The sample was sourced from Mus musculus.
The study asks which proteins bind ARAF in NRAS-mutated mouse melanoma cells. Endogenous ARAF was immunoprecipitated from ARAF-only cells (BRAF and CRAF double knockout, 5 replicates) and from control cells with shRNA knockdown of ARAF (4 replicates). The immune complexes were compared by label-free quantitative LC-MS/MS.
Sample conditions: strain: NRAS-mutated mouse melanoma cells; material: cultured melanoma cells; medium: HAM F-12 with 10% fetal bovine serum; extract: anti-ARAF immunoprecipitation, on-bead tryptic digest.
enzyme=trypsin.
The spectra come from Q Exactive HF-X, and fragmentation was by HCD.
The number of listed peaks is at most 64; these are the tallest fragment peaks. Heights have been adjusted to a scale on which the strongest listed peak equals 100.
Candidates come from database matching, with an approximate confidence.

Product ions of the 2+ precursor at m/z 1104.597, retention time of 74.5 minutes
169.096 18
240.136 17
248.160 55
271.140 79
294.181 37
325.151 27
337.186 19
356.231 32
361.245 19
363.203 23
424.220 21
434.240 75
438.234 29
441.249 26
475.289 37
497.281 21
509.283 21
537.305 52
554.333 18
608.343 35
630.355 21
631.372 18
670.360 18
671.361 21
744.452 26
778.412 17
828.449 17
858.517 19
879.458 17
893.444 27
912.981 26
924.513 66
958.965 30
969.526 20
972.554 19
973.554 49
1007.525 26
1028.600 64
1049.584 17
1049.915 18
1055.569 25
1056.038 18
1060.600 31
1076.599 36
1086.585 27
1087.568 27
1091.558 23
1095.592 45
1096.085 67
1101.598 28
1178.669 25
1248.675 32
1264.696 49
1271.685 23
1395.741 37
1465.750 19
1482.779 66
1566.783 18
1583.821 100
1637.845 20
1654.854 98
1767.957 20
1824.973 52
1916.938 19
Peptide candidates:
- VGNLGLATSFFNERNINITK (about even)
- VGNLGLATSFFNERNLNITK (about even)
Mass alone cannot separate the I and L versions.
Neutral mass: 2207.179 Da
Explained peaks (top candidate): {"y2": 248.160, "b3": 271.140, "y3": 361.245, "b5-NH3": 424.220, "b5": 441.249, "y4": 475.289, "b6-NH3": 537.305, "b6": 554.333, "b7-NH3": 608.343, "y7": 858.517, "y16^2": 912.981, "y17^2": 969.526, "prec-H2O^2": 1095.592, "prec-NH3^2": 1096.085, "y9": 1101.598, "y10": 1248.675, "y11": 1395.741, "y12-NH3": 1465.750, "y12": 1482.779, "y13-NH3": 1566.783, "y13": 1583.821, "y14-NH3": 1637.845, "y14": 1654.854, "y15": 1767.957, "y16": 1824.973}